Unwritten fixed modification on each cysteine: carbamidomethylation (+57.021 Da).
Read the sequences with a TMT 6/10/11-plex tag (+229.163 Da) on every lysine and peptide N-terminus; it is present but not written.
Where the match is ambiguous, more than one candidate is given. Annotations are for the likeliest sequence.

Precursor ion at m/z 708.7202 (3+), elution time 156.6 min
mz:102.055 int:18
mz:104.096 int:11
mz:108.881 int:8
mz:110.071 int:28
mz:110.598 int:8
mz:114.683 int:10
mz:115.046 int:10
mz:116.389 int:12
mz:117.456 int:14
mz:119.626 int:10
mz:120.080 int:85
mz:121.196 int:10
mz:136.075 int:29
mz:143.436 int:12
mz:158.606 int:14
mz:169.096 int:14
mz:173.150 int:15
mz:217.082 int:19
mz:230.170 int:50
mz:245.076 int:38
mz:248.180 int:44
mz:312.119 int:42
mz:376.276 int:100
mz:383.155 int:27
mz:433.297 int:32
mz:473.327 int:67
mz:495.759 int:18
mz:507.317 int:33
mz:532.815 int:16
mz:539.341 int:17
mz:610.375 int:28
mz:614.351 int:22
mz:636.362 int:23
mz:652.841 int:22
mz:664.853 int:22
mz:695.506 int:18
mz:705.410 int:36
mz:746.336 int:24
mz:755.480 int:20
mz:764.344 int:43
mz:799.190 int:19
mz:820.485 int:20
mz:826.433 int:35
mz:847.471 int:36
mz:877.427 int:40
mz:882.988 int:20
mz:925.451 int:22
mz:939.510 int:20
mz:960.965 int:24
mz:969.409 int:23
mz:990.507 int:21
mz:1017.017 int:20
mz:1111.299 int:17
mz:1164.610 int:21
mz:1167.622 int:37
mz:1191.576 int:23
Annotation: 376.276 is y1, 230.170 is tag ion, 764.344 is b5, 877.427 is b6, 507.317 is y2, 746.336 is b5-H2O, 1191.576 is b9, 636.362 is y3, 990.507 is b7, 820.485 is y5, 102.055 is imm E
Assignment: CSDATLLSNLLAEMK
Probability: 0.99
Intensity explained: 27%
Bond coverage: 8 of 14
Protein: AP-3 complex subunit delta domain-containing protein (AP3D1, A0ABI8AS10)
Species: Felis catus
Residues whose order the peaks leave open: C1-T5, S8-N9, L11-A12

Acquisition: organism=Felis catus. Sample conditions: material: kidney medulla. The protease used was trypsin. The mass spectrometer was Orbitrap Fusion Lumos.